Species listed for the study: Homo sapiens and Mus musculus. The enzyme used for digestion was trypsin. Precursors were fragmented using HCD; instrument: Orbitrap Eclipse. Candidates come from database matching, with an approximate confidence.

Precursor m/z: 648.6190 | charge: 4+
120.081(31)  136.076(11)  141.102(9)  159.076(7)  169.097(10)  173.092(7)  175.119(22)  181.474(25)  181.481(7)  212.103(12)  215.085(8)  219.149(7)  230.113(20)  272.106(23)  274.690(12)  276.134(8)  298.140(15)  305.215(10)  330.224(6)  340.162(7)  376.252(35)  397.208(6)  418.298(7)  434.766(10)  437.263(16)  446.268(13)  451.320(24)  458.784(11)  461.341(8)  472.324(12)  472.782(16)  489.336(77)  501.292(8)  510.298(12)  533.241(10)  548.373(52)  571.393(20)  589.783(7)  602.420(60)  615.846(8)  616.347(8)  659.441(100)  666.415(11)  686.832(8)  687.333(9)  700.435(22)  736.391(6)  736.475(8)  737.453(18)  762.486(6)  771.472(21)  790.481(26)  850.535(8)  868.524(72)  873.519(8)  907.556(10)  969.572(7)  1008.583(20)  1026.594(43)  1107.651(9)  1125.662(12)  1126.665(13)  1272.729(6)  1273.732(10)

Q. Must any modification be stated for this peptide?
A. The answer is yes: a TMTpro tag on the N-terminus.

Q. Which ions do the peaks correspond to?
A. imm(F) (120.081) | int PA-CO (141.102) | int TG (159.076) | int PA (169.097) | int TA (173.092) | y1 (175.119) | int TAG-H2O (212.103) | int TAG (230.113) | int GAF (276.134) | int PAE (298.140) | tag ion (305.215) | b1 (376.252) | int PAEV (397.208) | y8 2+ (434.766) | a2 (461.341) | y4 (472.324) | b2 (489.336) | y5 (571.393) | b3 (602.420) | b4 (659.441) | y6 (700.435) | a5 (762.486) | y7 (771.472) | b5 (790.481) | y8 (868.524) | b6-H2O (873.519) | y9 (969.572) | y10-H2O (1008.583) | y10 (1026.594) | y11-H2O (1107.651) | y11 (1125.662) | y11 M+1 (1126.665) | y12 (1272.729)

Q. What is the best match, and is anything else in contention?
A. [+304.2071]-ALIGMTAGATGAFVGTPAEVALIR
Chance of being right: 0.99

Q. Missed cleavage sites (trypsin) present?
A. There are none.

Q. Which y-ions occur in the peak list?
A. y1, y4, y5, y6, y7, y8, y9, y10, y11 and y12.